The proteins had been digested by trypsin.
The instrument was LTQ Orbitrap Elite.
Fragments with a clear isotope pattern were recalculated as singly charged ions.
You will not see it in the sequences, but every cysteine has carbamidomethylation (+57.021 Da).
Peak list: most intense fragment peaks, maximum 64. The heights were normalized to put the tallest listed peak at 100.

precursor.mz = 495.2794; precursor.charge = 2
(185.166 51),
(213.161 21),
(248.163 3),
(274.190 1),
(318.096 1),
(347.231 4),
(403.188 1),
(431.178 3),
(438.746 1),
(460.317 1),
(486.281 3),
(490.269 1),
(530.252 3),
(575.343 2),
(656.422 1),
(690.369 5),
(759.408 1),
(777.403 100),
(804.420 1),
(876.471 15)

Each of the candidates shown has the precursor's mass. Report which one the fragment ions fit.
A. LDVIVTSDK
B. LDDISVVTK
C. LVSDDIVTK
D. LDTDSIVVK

Option: C; peptide: LVSDDIVTK. Compare the matched b and y ions: 2 for A, 4 for B, 10 for C and 2 for D.

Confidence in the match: 99%
Identified fragments:
248.163,y2
347.231,y3
460.317,y4
575.343,y5
690.369,y6
777.403,y7
876.471,y8
438.746,y8^2
213.161,b2
530.252,b5
185.166,a2
486.281,prec-H2O^2
318.096,int(SDD)
431.178,int(SDDI)